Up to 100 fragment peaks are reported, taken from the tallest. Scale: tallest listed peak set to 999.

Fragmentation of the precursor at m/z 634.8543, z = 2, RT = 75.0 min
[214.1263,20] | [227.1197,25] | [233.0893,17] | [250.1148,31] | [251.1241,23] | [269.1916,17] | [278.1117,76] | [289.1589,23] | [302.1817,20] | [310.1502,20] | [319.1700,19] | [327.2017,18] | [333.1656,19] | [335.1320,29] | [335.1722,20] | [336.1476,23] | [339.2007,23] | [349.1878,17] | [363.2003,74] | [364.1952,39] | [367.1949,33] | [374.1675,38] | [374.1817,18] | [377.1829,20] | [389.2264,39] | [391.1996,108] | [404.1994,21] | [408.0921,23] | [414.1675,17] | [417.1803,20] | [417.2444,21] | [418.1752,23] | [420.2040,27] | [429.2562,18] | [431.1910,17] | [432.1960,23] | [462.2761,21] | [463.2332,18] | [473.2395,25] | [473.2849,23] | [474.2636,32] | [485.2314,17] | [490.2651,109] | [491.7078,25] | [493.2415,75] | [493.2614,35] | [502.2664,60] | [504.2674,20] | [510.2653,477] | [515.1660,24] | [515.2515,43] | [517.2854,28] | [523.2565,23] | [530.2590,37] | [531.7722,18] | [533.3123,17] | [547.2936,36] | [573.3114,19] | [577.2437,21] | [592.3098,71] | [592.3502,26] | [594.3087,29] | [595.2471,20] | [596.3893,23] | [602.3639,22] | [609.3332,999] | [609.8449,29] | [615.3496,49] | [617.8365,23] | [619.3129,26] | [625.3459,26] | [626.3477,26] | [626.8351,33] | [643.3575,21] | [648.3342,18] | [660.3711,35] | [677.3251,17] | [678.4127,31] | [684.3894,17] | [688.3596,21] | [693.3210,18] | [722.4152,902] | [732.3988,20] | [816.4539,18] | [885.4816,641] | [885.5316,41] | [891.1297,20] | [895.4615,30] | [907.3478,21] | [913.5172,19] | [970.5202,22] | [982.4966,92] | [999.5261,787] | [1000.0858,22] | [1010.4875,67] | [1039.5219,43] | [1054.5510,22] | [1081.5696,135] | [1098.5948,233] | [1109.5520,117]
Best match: GLVNYLVFSTR - secure
Modified residues: none
Calculated mass: 1267.6925 Da
Error: +1.2 ppm
Matched intensity: 71%
Bonds covered: 7 of 10
Observed mass: 1267.694 Da
Residues the ladder does not order: G1-L2, S9-R11
Peak labels: 609.3332 is y5+; 722.4152 is y6+; 999.5261 is y8+; 885.4816 is y7+; 510.2653 is y4+; 1098.5948 is y9+; 1081.5696 is y9-NH3+; 490.2651 is int LVNY; 391.1996 is int NYL; 982.4966 is y8-NH3+; 278.1117 is int NY; 493.2415 is y4-NH3+; 363.2003 is y3+; 592.3098 is y5-NH3+; 530.2590 is b5-NH3+; 547.2936 is b5+; 660.3711 is b6+; 367.1949 is b4-NH3+; 626.3477 is parent-NH3++; 377.1829 is int VNY; 327.2017 is int LVN

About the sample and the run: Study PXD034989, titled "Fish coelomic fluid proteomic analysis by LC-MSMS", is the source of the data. Proteolysis: trypsin. Which instrument? timsTOF Pro.